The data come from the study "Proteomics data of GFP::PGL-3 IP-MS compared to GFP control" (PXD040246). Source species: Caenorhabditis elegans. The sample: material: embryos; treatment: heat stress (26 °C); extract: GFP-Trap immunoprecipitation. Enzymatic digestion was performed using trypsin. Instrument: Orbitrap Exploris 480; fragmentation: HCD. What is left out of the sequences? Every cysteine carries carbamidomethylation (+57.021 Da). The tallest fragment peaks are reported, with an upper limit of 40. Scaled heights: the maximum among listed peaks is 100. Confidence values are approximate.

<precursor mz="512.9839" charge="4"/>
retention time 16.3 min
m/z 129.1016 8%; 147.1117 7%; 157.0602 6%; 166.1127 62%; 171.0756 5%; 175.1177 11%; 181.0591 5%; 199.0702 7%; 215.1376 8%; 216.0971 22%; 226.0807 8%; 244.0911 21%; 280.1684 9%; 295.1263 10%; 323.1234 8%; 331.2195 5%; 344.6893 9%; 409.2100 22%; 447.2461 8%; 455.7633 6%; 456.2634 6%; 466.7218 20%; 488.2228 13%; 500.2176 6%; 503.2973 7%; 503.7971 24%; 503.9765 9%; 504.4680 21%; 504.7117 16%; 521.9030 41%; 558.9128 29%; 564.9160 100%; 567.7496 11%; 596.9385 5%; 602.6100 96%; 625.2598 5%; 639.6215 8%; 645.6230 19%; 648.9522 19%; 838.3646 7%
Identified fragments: y1+ 175.1177; y2+ 331.2195; y2++ 166.1127; y4++ 280.1684; y5++ 344.6893; y6++ 409.2100; y7++ 466.7218; y9++ 567.7496; y10++ 625.2598; y12+++ 488.2228; y13+++ 521.9030; y14+++ 564.9160; y15+++ 602.6100; y16+++ 645.6230; b2+ 244.0911; y14-NH3++ 838.3646; b2-H2O+ 226.0807; a2+ 216.0971
Match: NEIETGRDSDDEELDRR [confident]
PTMs: none
Molecular formula: C79H129N27O37
Monoisotopic mass: 2047.9043 Da
Matched intensity: 68%
Bond coverage: 13 of 16
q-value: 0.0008
From protein: Alpha-catenin-like protein hmp-1 (hmp-1, P90947)
Taxon: Caenorhabditis elegans
Observed mass: 2047.906 Da
Stretches of unproven order: G6-R7, S9-D10, L14-D15